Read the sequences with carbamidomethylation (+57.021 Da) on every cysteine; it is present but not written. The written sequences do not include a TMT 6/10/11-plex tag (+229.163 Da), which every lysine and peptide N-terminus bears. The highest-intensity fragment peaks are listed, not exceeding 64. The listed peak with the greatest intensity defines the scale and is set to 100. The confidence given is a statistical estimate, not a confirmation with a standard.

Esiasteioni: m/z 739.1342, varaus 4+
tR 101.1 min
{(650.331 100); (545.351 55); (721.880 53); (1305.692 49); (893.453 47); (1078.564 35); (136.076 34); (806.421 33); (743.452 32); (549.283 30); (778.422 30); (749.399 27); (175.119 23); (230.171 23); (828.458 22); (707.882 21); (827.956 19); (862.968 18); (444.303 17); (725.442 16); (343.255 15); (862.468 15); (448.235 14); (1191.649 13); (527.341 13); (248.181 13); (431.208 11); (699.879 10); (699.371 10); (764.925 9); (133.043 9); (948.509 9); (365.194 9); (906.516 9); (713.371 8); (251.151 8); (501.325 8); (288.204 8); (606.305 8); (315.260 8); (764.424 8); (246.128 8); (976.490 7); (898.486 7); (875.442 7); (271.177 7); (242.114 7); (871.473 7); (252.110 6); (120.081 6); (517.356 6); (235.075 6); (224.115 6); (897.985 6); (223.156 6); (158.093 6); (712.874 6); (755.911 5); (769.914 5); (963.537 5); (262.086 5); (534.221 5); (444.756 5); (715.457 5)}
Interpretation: LTTPTYGDLNHLVSATM[+15.9949]SGVTTCLR (prob. 0.99)
Chemical formula: C123[13C]4H210N33[15N]O42S2 | Precursor error: +6.4 ppm | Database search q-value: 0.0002 | Observed mass: 2952.508 Da | Order taken from the database: P4-T5, A15-M17
Fragment matches: {"y5": 650.33, "b3": 545.35, "b11++": 721.88, "b10": 1305.69, "y8": 893.45, "b8": 1078.56, "imm. Y": 136.08, "y7": 806.42, "b5": 743.45, "y4": 549.28, "b12++": 778.42, "y6": 749.40, "y1": 175.12, "whole tag": 230.17, "b13++ isotope": 828.46, "b13++": 827.96, "b14-H2O++ isotope": 862.97, "b2": 444.30, "b5-H2O": 725.44, "b1": 343.26, "b14-H2O++": 862.47, "y3": 448.24, "b9": 1191.65, "b3-H2O": 527.34, "y3-NH3": 431.21, "imm. C(cam)": 133.04, "b16-H2O++": 948.51, "internal LNH": 365.19, "b6": 906.52, "b11-NH3++": 713.37, "internal HL": 251.15, "y2": 288.20, "a1": 315.26, "y9-CH4SO": 976.49, "b15-H2O++ isotope": 898.49, "y8-H2O": 875.44, "y2-NH3": 271.18, "b14++": 871.47, "internal NH": 252.11, "a3": 517.36, "internal M[+15.9949]S": 235.08, "internal NH-CO": 224.12, "b15-H2O++": 897.99, "internal HL-CO": 223.16, "y1-NH3": 158.09, "b11-H2O++": 712.87, "b12-NH3++": 769.91, "b7": 963.54, "internal TC": 262.09, "internal PTYGD": 534.22, "a5": 715.46}

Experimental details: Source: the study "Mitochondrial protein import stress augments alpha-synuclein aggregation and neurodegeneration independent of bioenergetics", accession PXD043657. Source organism: Mus musculus. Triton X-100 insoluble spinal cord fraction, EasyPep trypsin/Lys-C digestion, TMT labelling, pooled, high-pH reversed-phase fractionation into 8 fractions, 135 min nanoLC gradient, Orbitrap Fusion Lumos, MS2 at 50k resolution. Experimental condition: material: spinal cord, Triton X-100 insoluble fraction; extract: 0.5% Triton X-100 insoluble fraction. Proteins were subjected to digestion with trypsin. The instrument in this experiment was Orbitrap Fusion Lumos.